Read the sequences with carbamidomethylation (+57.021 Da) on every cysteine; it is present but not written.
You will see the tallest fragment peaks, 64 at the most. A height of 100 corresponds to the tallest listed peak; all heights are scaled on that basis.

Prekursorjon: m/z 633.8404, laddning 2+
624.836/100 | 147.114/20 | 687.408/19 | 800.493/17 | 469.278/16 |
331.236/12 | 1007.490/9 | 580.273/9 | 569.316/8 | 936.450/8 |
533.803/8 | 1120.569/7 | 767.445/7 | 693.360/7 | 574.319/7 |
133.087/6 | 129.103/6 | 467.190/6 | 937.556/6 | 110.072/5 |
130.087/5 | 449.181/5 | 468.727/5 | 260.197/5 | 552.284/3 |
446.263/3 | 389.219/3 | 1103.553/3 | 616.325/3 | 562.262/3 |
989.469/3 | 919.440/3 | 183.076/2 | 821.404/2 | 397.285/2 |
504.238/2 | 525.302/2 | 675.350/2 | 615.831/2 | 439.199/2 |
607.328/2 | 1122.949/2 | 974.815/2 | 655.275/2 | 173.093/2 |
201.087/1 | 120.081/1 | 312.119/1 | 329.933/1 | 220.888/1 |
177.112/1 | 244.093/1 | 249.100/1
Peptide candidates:
* EAEHLLQDAIK [very high]
Calculated mass: 1265.6616 Da
Error: +3.7 ppm
Matched intensity: 88%
Bonds covered: 10 of 10
Species: Homo sapiens
Measured neutral mass: 1265.666 Da
Fragment matches:
110.072 → immonium H
129.103 → y1-H2O
130.087 → y1-NH3
147.114 → y1
173.093 → a2
183.076 → b2-H2O
201.087 → b2
244.093 → QD internal
260.197 → y2
312.119 → b3-H2O
331.236 → y3
446.263 → y4
449.181 → b4-H2O
467.190 → b4
468.727 → b8^2+
469.278 → y8^2+
504.238 → b9^2+
533.803 → y9^2+
552.284 → a5
562.262 → b5-H2O
569.316 → y10^2+
574.319 → y5
580.273 → b5
624.836 → precursor-H2O^2+
675.350 → b6-H2O
687.408 → y6
693.360 → b6
800.493 → y7
821.404 → b7
936.450 → b8
937.556 → y8
989.469 → b9-H2O
1007.490 → b9
1103.553 → b10-NH3
1120.569 → b10

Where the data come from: Sample: Homo sapiens. Peptide fragmentation: HCD.